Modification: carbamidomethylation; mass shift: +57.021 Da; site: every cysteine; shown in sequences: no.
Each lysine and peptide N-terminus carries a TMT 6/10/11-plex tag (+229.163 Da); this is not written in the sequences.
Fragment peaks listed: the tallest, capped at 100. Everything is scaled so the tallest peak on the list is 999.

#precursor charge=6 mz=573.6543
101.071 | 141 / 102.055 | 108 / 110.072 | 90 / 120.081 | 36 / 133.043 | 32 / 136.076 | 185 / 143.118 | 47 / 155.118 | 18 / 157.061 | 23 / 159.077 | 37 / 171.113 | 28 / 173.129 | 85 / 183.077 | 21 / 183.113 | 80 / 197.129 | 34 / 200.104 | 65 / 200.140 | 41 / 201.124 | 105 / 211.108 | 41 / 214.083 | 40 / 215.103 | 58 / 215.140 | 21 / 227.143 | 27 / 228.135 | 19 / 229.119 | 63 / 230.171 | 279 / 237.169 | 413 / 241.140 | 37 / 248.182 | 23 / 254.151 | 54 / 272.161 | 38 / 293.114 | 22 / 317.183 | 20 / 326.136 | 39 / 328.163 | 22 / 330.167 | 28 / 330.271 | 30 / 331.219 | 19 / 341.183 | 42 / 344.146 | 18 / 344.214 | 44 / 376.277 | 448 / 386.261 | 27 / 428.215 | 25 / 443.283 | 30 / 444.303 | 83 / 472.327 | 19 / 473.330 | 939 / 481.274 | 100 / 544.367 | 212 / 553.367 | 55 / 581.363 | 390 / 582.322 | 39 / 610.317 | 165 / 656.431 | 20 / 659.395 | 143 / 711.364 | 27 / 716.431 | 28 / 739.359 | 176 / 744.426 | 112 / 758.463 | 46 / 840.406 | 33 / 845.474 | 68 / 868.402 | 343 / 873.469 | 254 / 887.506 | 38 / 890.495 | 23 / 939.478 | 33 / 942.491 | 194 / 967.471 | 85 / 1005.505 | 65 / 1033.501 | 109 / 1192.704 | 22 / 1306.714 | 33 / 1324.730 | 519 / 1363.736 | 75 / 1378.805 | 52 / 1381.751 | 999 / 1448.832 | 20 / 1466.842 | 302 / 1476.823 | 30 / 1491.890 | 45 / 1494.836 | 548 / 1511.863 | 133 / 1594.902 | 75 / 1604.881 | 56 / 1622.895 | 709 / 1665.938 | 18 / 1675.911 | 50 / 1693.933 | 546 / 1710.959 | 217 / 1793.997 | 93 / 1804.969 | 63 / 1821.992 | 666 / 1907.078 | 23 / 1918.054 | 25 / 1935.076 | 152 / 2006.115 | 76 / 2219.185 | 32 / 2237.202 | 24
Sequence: NHEEEVKGLQAQIASSGLTVEVDAPK
Conf.: near certain
Alternative assignments: none found
Modifications: only the fixed ones
Calculated mass: 3435.8818 Da
Precursor error: +0.1 ppm
Protein match: Keratin, type I cytoskeletal 18 (KRT18, P05783)
Residues: 216-241
Observed mass: 3435.882 Da
Order not shown by the fragments: S15-G17, L18-V20
What each peak is: 376.28 y1, 473.33 y2, 237.17 y2++, 544.37 y3, 659.40 y4, 758.46 y5, 887.51 y6, 344.21 b1, 481.27 b2, 241.14 b2++, 610.32 b3, 739.36 b4, 868.40 b5, 967.47 b6, 1324.73 b7, 1381.75 b8, 1494.84 b9, 1622.90 b10, 1693.93 b11, 1821.99 b12, 1935.08 b13, 2006.12 b14, 2237.20 b17, 1306.71 b7-H2O, 1363.74 b8-H2O, 1476.82 b9-H2O, 1604.88 b10-H2O, 1675.91 b11-H2O, 1804.97 b12-NH3, 1918.05 b13-NH3, 2219.19 b17-H2O, 582.32 a3, 711.36 a4, 840.41 a5, 939.48 a6, 1466.84 a9, 1594.90 a10, 1665.94 a11, 1794.00 a12, 1907.08 a13, 143.12 int GL-CO, 159.08 int AS, 171.11 int GL, 173.13 int TV-CO, 183.11 int TV-H2O, 197.13 int LT-H2O, 200.10 int QA, 201.12 int TV, 211.11 int EV-H2O, 215.10 int VD, 215.14 int LT, 229.12 int EV, 254.15 int IAS-H2O, 272.16 int IAS, 326.14 int EVD-H2O, 328.16 int QAQ, 330.17 int TVE, 344.15 int EVD, 656.43 int KGLQ, 101.07 Imm-Q, 102.06 Imm-E, 110.07 Imm-H, 230.17 tag ion

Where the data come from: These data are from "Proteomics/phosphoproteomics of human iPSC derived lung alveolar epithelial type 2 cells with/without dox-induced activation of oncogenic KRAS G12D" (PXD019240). The sample comes from Homo sapiens. Sample details: strain: iPSC line with NKX2-1 GFP and SFTPC tdTomato reporters; material: iPSC-derived alveolar epithelial type 2 cells; genotype: doxycycline-inducible KRAS G12D in AAVS1; extract: whole proteome; tmt mix: doxycycline vs vehicle. Protease used: trypsin. Spectrometer: Q Exactive HF-X. Fragment m/z values are singly charged equivalents where a charge could be assigned, and as recorded otherwise.